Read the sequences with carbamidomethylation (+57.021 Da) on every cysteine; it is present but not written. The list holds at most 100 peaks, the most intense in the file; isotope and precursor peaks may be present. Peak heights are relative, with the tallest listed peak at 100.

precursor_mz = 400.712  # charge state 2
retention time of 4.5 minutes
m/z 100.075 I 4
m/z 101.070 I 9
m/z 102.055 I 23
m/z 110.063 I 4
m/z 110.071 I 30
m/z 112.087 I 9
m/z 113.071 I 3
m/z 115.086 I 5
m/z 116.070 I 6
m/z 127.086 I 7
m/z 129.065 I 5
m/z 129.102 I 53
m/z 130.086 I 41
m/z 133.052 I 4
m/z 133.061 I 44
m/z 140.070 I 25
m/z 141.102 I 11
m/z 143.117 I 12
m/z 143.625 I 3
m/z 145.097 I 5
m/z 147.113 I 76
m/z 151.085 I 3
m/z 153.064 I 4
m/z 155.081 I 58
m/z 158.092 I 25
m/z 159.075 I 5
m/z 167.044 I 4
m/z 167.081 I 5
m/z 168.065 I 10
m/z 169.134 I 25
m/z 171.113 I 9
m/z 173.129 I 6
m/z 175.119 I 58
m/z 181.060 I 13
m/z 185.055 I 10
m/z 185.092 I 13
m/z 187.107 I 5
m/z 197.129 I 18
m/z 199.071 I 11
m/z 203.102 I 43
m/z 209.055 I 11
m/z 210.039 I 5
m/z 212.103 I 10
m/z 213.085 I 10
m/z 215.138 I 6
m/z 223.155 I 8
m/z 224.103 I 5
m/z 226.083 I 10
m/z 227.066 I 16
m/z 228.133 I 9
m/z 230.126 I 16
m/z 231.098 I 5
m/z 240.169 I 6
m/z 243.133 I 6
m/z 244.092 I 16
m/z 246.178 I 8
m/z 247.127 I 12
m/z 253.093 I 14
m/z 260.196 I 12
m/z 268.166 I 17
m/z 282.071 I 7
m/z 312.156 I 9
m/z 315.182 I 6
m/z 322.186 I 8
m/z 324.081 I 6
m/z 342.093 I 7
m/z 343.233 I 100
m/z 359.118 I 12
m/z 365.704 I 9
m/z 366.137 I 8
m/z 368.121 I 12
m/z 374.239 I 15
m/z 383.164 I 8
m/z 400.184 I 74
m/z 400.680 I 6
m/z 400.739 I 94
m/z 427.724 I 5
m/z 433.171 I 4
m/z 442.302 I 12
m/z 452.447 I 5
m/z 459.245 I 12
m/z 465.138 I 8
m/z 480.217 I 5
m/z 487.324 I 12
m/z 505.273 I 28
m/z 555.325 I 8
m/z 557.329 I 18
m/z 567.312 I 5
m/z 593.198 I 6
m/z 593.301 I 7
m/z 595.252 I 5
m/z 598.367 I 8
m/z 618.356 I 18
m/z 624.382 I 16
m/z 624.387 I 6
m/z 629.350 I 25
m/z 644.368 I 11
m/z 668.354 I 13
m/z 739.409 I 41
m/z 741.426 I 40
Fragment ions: y1 at 147.113, y2 at 246.178, y3 at 343.233, y4 at 442.302, y5 at 557.329, b2 at 244.092, b3 at 359.118, y1-18 at 129.102, y1-17 at 130.086, y6-17 at 668.354, b2-18 at 226.083, b2-17 at 227.066, b3-17 at 342.093, DVP internal at 312.156, Q immonium at 101.070
Possible peptides:
#1 DQDVPVK, 0.95
Chemical formula: C34H57N9O13
Monoisotopic mass: 799.4076 Da
Cleavages seen: 5 of 6
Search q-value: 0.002

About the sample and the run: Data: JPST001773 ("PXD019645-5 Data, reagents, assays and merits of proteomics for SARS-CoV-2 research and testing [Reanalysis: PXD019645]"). Cleavage enzyme: trypsin. The instrument used was Orbitrap Fusion Lumos.